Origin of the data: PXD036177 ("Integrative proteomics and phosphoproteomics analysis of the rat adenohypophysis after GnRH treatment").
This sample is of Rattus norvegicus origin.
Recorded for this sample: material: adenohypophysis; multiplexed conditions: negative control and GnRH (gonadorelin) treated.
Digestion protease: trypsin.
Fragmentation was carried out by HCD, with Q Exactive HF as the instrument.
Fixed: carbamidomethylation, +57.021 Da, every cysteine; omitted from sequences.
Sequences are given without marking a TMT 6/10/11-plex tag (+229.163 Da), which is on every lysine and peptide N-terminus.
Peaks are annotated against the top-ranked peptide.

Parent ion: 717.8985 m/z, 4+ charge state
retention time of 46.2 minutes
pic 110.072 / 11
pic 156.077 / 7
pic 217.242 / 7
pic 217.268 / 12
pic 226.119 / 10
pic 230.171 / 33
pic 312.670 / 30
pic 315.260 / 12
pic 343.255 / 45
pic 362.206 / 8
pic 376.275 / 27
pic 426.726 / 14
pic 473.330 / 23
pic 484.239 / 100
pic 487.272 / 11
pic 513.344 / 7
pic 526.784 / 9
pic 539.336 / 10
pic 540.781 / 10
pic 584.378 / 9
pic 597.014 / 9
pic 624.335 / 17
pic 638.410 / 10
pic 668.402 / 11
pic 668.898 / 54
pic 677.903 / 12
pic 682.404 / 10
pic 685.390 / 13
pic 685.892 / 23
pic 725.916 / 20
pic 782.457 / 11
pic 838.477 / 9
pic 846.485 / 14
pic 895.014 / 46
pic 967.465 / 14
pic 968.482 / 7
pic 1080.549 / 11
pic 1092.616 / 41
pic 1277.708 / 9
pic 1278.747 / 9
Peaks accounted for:
682.404 y10 2+
725.916 y11 2+ +S
782.457 y12 2+ +L
846.485 y14 2+ +GA
895.014 y15 2+ +P
597.014 y15 3+
487.272 b3 +AAD
624.335 b4 +H
312.670 b4 2+
362.206 b5 2+ +V
426.726 b6 2+ +E
967.465 b7 +D
484.239 b7 2+
1080.549 b8 +L
540.781 b8 2+
226.119 int. PGA
110.072 Imm-H
230.171 cleaved tag
Potential peptides:
  AADHVEDLPGALSTLSDLHAHKL, probability 90%
Formula: C121[13C]8H208N32[15N]2O39; Calculated mass: 2867.5547 Da; Explained intensity: 51%; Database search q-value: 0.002